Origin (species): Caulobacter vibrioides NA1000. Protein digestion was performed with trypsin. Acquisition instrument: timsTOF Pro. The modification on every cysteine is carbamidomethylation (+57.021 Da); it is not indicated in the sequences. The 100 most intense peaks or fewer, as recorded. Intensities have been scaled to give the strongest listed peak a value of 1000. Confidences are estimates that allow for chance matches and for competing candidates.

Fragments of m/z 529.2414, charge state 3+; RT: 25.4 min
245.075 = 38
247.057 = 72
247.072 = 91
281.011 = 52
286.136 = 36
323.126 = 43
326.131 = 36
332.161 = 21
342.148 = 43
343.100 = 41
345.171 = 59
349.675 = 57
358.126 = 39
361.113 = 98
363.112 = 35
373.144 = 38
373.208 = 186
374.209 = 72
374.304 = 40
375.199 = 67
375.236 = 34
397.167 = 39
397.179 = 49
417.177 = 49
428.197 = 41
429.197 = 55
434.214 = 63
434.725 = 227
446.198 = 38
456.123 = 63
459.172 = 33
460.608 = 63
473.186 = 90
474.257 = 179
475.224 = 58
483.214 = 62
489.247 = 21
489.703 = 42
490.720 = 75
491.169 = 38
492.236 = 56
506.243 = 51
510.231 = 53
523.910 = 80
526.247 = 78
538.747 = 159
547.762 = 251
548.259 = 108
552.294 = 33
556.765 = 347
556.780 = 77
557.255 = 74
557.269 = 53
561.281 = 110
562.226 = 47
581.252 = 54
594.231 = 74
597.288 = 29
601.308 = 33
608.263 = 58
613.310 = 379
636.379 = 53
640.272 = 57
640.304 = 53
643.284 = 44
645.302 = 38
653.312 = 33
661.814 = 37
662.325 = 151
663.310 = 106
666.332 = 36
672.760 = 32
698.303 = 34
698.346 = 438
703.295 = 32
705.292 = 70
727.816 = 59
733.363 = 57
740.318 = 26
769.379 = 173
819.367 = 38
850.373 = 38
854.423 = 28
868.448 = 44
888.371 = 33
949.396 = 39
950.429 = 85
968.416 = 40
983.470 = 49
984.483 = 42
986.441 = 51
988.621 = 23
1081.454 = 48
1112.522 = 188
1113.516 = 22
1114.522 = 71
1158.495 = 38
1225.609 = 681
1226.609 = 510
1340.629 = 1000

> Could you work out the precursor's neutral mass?
1584.702 Da. Working: subtract the proton mass 1.00728 from the m/z, then multiply by 3.

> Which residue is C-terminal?
K, lysine.

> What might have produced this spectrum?
GGMDIEDVAHSTPEK, 99%

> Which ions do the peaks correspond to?
- 245.08: int(ED)
- 247.07: int(MD)
- 286.14: int(DVA)
- 343.10: b4-18
- 349.68: y6^2
- 361.11: b4
- 373.21: y3
- 374.21: y3+i
- 397.18: int(AHST)
- 417.18: int(GMDI)
- 434.73: y8^2
- 473.19: int(DIED)
- 474.26: y4
- 492.24: y9^2
- 510.23: y14^3
- 547.76: y10-18^2
- 548.26: y10-18^2+i
- 556.77: y10^2
- 557.27: y10^2+i
- 561.28: y5
- 613.31: y11^2
- 661.81: y12-18^2
- 698.35: y6
- 727.82: y13-17^2
- 769.38: y7
- 868.45: y8
- 888.37: b9
- 983.47: y9
- 1112.52: y10
- 1225.61: y11
- 1226.61: y11+i
- 1340.63: y12